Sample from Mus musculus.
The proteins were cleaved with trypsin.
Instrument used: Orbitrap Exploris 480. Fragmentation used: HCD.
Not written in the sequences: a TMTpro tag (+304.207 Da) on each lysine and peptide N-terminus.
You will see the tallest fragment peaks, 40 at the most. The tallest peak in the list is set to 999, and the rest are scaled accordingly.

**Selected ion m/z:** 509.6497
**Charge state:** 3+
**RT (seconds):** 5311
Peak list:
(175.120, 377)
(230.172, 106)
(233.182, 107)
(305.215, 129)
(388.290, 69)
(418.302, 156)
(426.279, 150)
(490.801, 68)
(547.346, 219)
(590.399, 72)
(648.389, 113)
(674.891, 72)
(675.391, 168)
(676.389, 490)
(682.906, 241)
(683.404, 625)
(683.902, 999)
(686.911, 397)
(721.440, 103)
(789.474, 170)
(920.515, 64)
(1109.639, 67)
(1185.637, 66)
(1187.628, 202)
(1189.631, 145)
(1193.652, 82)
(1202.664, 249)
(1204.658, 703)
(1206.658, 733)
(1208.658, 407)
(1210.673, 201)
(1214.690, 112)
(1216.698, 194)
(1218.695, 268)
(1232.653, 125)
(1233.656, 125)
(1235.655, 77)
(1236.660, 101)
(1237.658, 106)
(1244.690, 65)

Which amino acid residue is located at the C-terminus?
It is arginine (R).

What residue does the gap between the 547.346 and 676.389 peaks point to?
The match is glutamate (E): gap 129.043, residue mass 129.043.

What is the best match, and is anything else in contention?
LEEIMKR
Match probability: 0.99
Could also be: nothing close

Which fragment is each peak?
m/z 175.120: y1
m/z 426.279: y4²⁺
m/z 490.801: y5²⁺
m/z 1109.639: y6
m/z 418.302: b1
m/z 547.346: b2
m/z 676.389: b3
m/z 789.474: b4
m/z 920.515: b5
m/z 590.399: y2-NH3
m/z 721.440: y3-NH3
m/z 648.389: a3
m/z 305.215: cleaved tag

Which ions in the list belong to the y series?
y1, y4, y5 and y6.

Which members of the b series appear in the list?
b1, b2, b3, b4 and b5.

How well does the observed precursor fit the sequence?
The calculated m/z is 509.6455, so the error is +8.2 ppm.